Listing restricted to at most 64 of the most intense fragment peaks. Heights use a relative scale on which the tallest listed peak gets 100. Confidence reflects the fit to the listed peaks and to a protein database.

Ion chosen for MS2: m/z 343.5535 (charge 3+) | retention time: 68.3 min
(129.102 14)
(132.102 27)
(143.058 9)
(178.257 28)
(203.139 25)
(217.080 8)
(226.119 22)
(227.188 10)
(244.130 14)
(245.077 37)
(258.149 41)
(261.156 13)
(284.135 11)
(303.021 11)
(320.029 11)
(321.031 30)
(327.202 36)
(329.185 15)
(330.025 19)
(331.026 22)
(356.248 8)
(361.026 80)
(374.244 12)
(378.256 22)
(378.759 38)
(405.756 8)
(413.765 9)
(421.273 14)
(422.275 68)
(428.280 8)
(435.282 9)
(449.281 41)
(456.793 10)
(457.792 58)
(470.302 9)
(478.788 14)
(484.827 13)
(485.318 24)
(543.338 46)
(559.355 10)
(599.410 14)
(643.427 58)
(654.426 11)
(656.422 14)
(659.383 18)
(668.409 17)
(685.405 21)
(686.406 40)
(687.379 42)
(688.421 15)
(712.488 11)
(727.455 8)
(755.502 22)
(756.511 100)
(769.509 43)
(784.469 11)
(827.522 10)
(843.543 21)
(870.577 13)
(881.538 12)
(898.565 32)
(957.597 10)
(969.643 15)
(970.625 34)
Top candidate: DKLIRISAL - 99%
Chemical formula: C46H85N13O13
Theoretical neutral mass: 1027.6390 Da
Precursor mass error: -0.3 ppm
Share of listed intensity explained: 44%
Bonds covered: 7 of 8
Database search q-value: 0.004
Organism: Homo sapiens
Neutral mass: 1027.639 Da
Fragment matches:
132.102	y1
203.139	y2
226.119	b2-H2O
244.130	b2
261.156	c2
374.244	c3
378.759	c6++
413.765	b7++
422.275	c7++
449.281	b8++
457.792	c8++
470.302	b4
543.338	z5
559.355	y5
643.427	c5
654.426	y6-H2O
656.422	z6
755.502	c6-H
756.511	c6
769.509	z7
843.543	c7

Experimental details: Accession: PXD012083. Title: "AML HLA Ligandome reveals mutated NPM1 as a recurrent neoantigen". Material from Homo sapiens was analysed. The study profiles HLA class I and class II (HLA-DR) ligandomes of primary acute myeloid leukemia tumor samples and two AML cell lines to look for endogenous neoantigens from recurrent shared mutations such as NPM1. Thirteen patient PBMC samples were each measured three times with complementary acquisition methods on an Orbitrap Elite, and the cell lines were measured on a Fusion Lumos. Experimental condition: clinical group: acute myeloid leukemia; extract: HLA-bound peptides (immunoprecipitation). Protease treatment was omitted before the peptides were measured. Tandem mass spectra were obtained by EThcD.